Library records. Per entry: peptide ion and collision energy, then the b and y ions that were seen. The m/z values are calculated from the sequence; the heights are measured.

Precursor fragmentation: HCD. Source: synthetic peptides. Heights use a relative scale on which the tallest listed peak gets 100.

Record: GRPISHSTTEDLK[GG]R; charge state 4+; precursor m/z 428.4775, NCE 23
175.119:9 "y1"
209.132:2 "y2(2+)"
214.130:2 "b2"
265.674:14 "y3(2+)"
311.183:3 "b3"
323.188:4 "y4(2+)"
324.682:8 "b6(2+)"
368.198:7 "b7(2+)"
394.523:1 "b11(3+)"
400.870:1 "y9(3+)"
417.257:38 "y2"
418.722:7 "b8(2+)"
438.233:2 "y6(2+)"
469.246:20 "b9(2+)"
488.757:1 "y7(2+)"
499.927:1 "y12(3+)"
511.299:4 "b5"
512.930:2 "b13(3+)"
530.341:11 "y3"
532.273:5 "y8(2+)"
533.767:29 "b10(2+)"
551.960:50 "y13(3+)"
591.281:100 "b11(2+)"
645.368:11 "y4"
647.823:5 "b12(2+)"
774.410:1 "y5"
875.458:1 "y6"

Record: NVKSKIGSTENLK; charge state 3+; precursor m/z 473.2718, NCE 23
147.113:3 "y1"
279.174:23 "b5(2+)"
302.669:6 "y5(2+)"
335.716:53 "b6(2+)"
346.185:10 "y6(2+)"
364.227:23 "b7(2+)"
374.240:3 "y3"
374.695:9 "y7(2+)"
407.743:13 "b8(2+)"
431.237:12 "y8(2+)"
458.267:8 "b9(2+)"
503.282:13 "y4"
522.788:1 "b10(2+)"
538.801:1 "y10(2+)"
557.341:35 "b5"
579.809:1 "b11(2+)"
604.330:26 "y5"
636.351:3 "b12(2+)"
652.383:18 "y12(2+)"
670.425:18 "b6"
691.362:34 "y6"
727.446:7 "b7"
748.384:100 "y7"
814.478:3 "b8"
861.468:14 "y8"

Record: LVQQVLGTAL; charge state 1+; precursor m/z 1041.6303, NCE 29
213.160:8 "b2"
341.218:37 "b3"
361.208:2 "y4"
469.277:80 "b4"
474.292:8 "y5"
568.345:100 "b5"
573.361:7 "y6"
681.429:32 "b6"
701.419:4 "y7"
738.451:15 "b7"
829.478:4 "y8"
839.499:17 "b8"
910.536:11 "b9"

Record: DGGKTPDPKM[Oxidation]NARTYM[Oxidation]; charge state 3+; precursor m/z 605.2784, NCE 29
166.053:5 "y1"
358.172:4 "b4"
459.220:7 "b5"
523.742:2 "y8(2+)"
556.273:2 "b6"
572.268:100 "y9(2+)"
671.299:39 "b7"
678.308:2 "y11(2+)"
728.832:3 "y12(2+)"
771.345:2 "y6"
918.381:3 "y7"

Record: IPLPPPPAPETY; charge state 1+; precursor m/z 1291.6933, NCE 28
211.144:2 "b2"
421.281:5 "b4"
509.224:2 "y4"
518.334:4 "b5"
615.386:3 "b6"
677.314:2 "y6"
774.367:24 "y7"
783.476:10 "b8"
871.420:33 "y8"
968.472:100 "y9"
1009.572:1 "b10"
1081.556:7 "y10"
1110.619:2 "b11"
1178.609:2 "y11"

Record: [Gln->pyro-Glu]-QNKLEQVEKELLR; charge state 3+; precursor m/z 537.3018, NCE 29
175.119:26 "y1"
226.082:6 "b2"
288.203:12 "y2"
298.656:3 "b5(2+)"
329.716:34 "y5(2+)"
354.177:10 "b3"
362.685:12 "b6(2+)"
394.237:17 "y6(2+)"
401.287:35 "y3"
443.771:19 "y7(2+)"
467.261:35 "b4"
507.801:35 "y8(2+)"
530.330:97 "y4"
572.322:76 "y9(2+)"
596.304:38 "b5"
605.309:11 "b10(2+)"
628.864:100 "y10(2+)"
658.425:76 "y5"
661.851:6 "b11(2+)"
692.912:12 "y11(2+)"
724.362:52 "b6"
787.467:63 "y6"
823.431:24 "b7"
886.536:16 "y7"
952.473:16 "b8"

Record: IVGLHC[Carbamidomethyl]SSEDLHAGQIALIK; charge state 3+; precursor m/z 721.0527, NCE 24
147.113:43 "y1"
213.160:21 "b2"
260.197:18 "y2"
270.181:24 "b3"
383.265:10 "b4"
475.793:40 "y9(2+)"
520.324:12 "b5"
532.335:100 "y10(2+)"
589.848:13 "y11(2+)"
674.819:40 "b12(2+)"
710.338:37 "b13(2+)"
741.402:10 "y14(2+)"
742.482:37 "y7"
802.878:21 "b15(2+)"
813.519:43 "y8"
821.417:49 "y15(2+)"
889.946:78 "y16(2+)"
894.939:26 "b17(2+)"
951.481:75 "b18(2+)"
974.999:78 "y18(2+)"
983.461:12 "b9"
1098.488:49 "b10"
1211.573:29 "b11"

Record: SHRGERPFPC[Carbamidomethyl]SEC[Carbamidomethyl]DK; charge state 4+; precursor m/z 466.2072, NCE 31
147.113:7 "y1"
225.098:1 "b2"
262.140:6 "y2"
323.167:14 "b8(3+)"
355.518:5 "b9(3+)"
362.186:3 "b6(2+)"
408.861:1 "b10(3+)"
410.712:2 "b7(2+)"
422.170:16 "y3"
448.168:2 "y7(2+)"
484.246:100 "b8(2+)"
532.773:3 "b9(2+)"
546.577:2 "y13(3+)"
551.213:11 "y4"
592.263:5 "y14(3+)"
612.788:9 "b10(2+)"
638.245:27 "y5"
656.304:5 "b11(2+)"
720.826:3 "b12(2+)"
798.276:6 "y6"

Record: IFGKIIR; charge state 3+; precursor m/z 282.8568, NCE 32
175.119:76 "y1"
265.195:3 "y4(2+)"
288.203:41 "y2"
293.705:6 "y5(2+)"
367.240:3 "y6(2+)"
401.287:100 "y3"
446.276:3 "b4"
529.382:20 "y4"
586.404:88 "y5"

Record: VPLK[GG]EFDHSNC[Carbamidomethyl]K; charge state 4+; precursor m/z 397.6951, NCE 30
147.113:47 "y1"
197.128:22 "b2"
307.143:40 "y2"
310.213:4 "b3"
323.142:67 "y5(2+)"
380.656:24 "y6(2+)"
421.186:24 "y3"
454.190:37 "y7(2+)"
464.551:12 "y10(3+)"
496.902:100 "y11(3+)"
508.218:100 "y4"
518.711:36 "y8(2+)"
639.780:53 "y9(2+)"
645.277:43 "y5"
696.322:24 "y10(2+)"
760.304:22 "y6"
907.373:27 "y7"
1036.415:33 "y8"

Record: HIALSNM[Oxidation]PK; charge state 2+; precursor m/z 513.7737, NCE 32
147.113:3 "y1"
244.166:34 "y2"
251.150:100 "b2"
322.187:11 "b3"
391.201:5 "y3"
392.195:3 "b7(2+)"
435.271:6 "b4"
505.244:7 "y4"
522.303:2 "b5"
592.276:11 "y5"
636.346:7 "b6"
705.360:12 "y6"
776.397:86 "y7"
783.382:5 "b7"
889.481:19 "y8"

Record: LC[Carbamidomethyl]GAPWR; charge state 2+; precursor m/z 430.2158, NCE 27
175.119:4 "y1"
274.122:15 "b2"
331.143:6 "b3"
373.674:20 "y6(2+)"
402.181:2 "b4"
458.251:25 "y3"
529.288:6 "y4"
586.310:100 "y5"
746.340:38 "y6"

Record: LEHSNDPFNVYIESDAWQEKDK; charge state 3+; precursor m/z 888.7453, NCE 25
380.193:50 "b3"
452.730:12 "y7(2+)"
467.225:25 "b4"
519.277:12 "y4"
527.733:38 "b9(2+)"
577.267:50 "b10(2+)"
647.336:12 "y5"
658.799:25 "b11(2+)"
674.823:25 "y11(2+)"
696.295:50 "b6"
715.341:12 "b12(2+)"
756.354:38 "y12(2+)"
833.415:25 "y6"
904.452:25 "y7"
984.971:100 "y16(2+)"
1019.479:12 "y8"
1042.484:25 "y17(2+)"
1054.459:25 "b9"
1099.505:50 "y18(2+)"
1106.511:50 "y9"
1143.021:88 "y19(2+)"
1153.527:38 "b10"
1211.551:12 "y20(2+)"
1235.554:62 "y10"
1316.591:25 "b11"
1348.638:25 "y11"
1511.701:38 "y12"